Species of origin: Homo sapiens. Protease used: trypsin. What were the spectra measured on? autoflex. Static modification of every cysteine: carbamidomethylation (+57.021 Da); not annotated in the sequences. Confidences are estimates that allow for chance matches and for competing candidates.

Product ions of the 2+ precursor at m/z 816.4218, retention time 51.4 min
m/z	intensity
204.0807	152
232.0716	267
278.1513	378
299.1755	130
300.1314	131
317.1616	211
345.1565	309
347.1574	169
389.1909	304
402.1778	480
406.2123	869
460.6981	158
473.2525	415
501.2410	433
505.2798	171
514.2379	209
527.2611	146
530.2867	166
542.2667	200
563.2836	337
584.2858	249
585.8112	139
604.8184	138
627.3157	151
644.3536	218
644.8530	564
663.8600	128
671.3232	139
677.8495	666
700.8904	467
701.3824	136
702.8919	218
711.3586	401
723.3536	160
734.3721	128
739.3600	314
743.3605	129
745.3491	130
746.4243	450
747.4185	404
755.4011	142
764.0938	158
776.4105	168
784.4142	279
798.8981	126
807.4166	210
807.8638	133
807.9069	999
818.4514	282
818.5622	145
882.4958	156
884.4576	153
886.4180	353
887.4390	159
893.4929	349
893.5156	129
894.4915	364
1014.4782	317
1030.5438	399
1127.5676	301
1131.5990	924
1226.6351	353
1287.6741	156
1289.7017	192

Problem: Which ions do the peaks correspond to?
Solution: 278.1513 (y2 +MK); 406.2123 (y3 +Q); 505.2798 (y4 +V); 746.4243 (y6 +QL); 893.4929 (y7 +F); 1030.5438 (y8 +H); 1131.5990 (y9 +T); 1287.6741 (y11 +GV); 644.3536 (y11++); 700.8904 (y12++ +I); 232.0716 (b2 +CA); 345.1565 (b3 +I); 402.1778 (b4 +G); 501.2410 (b5 +V); 739.3600 (b7 +TH); 886.4180 (b8 +F); 1014.4782 (b9 +Q); 1127.5676 (b10 +L); 1226.6351 (b11 +V); 677.8495 (b12++ +Q); 743.3605 (b13++ +M); 389.1909 (y3-NH3); 584.2858 (b6-H2O); 604.8184 (b11-H2O++); 734.3721 (b13-H2O++); 204.0807 (a2); 317.1616 (a3); 473.2525 (a5); 711.3586 (a7); 807.4166 (precursor-H2O++); 807.9069 (precursor-NH3++); 514.2379 (int(THFQ)); 894.4915 (y7 isotope)

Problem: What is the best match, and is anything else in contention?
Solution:
- CAIGVTHFQLVQMK	confident, 99%

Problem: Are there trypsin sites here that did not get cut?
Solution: No.

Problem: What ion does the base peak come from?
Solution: That peak, m/z 807.9069, is precursor-NH3++: the whole peptide after loss of ammonia.

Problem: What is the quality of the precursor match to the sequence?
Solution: Calculated m/z 816.4235 implies an error of -2.0 ppm.

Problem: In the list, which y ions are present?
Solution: y2, y3, y4, y6, y7, y8, y9, y11 and y12.